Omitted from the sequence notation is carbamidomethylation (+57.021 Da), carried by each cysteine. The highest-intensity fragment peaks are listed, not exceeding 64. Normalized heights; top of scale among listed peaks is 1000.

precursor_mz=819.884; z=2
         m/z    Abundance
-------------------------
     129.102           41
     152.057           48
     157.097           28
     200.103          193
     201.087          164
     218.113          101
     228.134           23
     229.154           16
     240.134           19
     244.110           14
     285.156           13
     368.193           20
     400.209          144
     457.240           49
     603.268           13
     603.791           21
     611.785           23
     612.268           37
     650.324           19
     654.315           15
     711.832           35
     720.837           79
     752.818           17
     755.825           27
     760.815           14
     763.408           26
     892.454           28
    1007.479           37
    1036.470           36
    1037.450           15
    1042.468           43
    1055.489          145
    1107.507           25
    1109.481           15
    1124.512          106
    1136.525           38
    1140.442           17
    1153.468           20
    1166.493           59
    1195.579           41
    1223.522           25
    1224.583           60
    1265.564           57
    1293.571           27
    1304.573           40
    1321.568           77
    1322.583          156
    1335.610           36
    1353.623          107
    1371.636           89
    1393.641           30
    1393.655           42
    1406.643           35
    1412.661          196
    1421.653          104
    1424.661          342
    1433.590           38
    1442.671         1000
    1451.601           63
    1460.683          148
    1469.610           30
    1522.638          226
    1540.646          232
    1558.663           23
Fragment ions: 218.11 [y2 +QA] | 157.10 [b2 +VG] | 650.32 [b7] | 763.41 [b8 +L] | 892.45 [b9 +E] | 1007.48 [b10 +D] | 1136.53 [b11 +E] | 1265.56 [b12 +E] | 1322.58 [b13 +G] | 1421.65 [b14 +V] | 200.10 [y2-H2O] | 201.09 [y2-NH3] | 1109.48 [y10-NH3] | 1304.57 [b13-H2O] | 129.10 [a2] | 1393.66 [a14] | 285.16 [int(GVQ)]
Likeliest peptide: VGPSATHLEDEEGVQA (confidence 99%)
Elemental formula: C68H107N19O28
Share of listed intensity explained: 22%
Organism: Mus musculus
Observed mass: 1637.753 Da

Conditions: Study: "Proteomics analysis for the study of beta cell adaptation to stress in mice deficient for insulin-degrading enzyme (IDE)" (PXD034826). This one is from Mus musculus. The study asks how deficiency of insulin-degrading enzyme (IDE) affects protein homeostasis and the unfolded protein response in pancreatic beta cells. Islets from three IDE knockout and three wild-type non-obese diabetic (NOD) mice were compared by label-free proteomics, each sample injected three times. Protease for the digest: trypsin. Mass spectrometer: timsTOF. Processing: isotope clusters collapsed and converted to charge 1; other peaks left as measured.